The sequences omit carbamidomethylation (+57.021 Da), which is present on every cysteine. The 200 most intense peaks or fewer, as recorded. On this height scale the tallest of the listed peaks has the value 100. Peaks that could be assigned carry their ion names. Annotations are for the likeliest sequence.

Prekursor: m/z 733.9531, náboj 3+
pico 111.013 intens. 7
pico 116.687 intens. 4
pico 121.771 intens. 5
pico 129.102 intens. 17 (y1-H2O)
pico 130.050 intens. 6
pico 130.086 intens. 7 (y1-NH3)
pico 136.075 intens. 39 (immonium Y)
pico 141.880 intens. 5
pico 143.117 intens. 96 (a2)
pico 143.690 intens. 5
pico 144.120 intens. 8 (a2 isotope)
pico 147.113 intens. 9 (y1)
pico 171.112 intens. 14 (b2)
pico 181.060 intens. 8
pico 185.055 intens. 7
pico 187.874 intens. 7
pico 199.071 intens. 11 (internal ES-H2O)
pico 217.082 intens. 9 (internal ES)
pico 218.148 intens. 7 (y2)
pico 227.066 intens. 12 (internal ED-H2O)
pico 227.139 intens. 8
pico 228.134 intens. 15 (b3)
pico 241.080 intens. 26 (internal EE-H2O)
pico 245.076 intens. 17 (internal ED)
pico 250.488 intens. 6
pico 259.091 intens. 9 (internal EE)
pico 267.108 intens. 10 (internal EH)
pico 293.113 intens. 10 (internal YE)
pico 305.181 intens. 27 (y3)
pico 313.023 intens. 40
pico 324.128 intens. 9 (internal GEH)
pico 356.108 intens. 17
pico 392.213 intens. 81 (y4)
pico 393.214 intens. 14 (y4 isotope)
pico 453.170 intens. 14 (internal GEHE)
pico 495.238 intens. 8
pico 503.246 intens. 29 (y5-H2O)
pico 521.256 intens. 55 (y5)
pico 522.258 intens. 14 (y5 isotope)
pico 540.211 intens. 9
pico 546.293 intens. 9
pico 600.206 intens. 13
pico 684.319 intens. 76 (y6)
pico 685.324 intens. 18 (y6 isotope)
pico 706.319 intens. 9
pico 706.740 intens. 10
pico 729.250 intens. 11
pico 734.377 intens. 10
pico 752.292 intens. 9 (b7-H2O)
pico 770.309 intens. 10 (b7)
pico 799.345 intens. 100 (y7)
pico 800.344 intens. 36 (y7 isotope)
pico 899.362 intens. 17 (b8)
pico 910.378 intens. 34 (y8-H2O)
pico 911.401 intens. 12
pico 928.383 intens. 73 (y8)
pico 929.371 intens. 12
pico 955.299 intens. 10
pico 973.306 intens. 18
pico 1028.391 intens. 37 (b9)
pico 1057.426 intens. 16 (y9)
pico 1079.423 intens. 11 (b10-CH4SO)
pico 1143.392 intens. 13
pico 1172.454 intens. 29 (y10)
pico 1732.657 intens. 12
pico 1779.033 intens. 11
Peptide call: GLGEHEM[Oxidation]EEDEEDYESSAK
Probability: 0.99
Alternatives: none in contention
Elemental formula: C88H130N22O42S; Monoisotopic mass: 2198.8434 Da; Explained intensity: 78%; From protein: Leucyl-cystinyl aminopeptidase (LNPEP, Q9UIQ6); Measured neutral mass: 2198.837 Da; Stretches of unproven order: G1-L2, E4-M7

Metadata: Source organism: Homo sapiens. Digest: trypsin. The fragments were produced by HCD.